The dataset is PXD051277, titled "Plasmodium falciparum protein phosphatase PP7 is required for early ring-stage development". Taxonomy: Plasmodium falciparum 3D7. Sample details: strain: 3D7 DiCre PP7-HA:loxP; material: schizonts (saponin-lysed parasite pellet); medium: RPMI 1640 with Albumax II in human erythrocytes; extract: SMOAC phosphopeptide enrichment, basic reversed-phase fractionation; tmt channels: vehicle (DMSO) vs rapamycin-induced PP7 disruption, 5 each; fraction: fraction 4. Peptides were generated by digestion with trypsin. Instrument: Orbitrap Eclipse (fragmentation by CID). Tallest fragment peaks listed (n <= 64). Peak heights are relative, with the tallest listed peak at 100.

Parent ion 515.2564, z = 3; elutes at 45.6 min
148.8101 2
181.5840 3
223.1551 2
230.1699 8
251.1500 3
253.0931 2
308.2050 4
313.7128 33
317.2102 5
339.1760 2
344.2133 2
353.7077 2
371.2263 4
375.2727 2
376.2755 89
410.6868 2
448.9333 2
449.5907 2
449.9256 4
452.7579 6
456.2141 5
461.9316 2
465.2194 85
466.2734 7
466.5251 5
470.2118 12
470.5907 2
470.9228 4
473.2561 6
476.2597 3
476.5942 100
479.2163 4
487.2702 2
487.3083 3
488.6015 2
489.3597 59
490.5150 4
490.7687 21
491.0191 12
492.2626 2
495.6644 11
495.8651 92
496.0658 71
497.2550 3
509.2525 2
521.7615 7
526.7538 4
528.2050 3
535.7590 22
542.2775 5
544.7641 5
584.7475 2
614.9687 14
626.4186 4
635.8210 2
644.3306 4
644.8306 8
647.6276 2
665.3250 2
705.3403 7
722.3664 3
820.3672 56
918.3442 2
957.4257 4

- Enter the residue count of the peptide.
  8 residues.

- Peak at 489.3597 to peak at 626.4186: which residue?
  Observed 137.0589, residue mass 137.0589, matched to histidine (H).

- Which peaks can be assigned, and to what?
  y1 376.2755, y2 489.3597, b5-H3PO4 820.3672, y3(2+) 313.7128, b7-H3PO4(2+) 535.7590, cleaved tag 230.1699, b4-H3PO4 705.3403, y5(2+) 452.7579, b2 473.2561, b3-H3PO4 542.2775, y3 626.4186, b6-H3PO4(2+) 479.2163, y4(2+) 371.2263, b6-H3PO4 957.4257, b6(2+) 528.2050, b7(2+) 584.7475, b5 918.3442, b1 344.2133, precursor-H2O(3+) 509.2525, y6-H3PO4(2+) 487.2702

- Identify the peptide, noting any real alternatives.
  (+229.16)-NES(+79.97)YDHLK(+229.16), 0.99

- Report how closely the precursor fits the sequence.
  The theoretical value, m/z 515.2568, yields a relative error of -0.7 ppm.

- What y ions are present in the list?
  y1, y2, y3, y4 and y5.

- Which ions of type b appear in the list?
  b1, b2, b5, b6 and b7.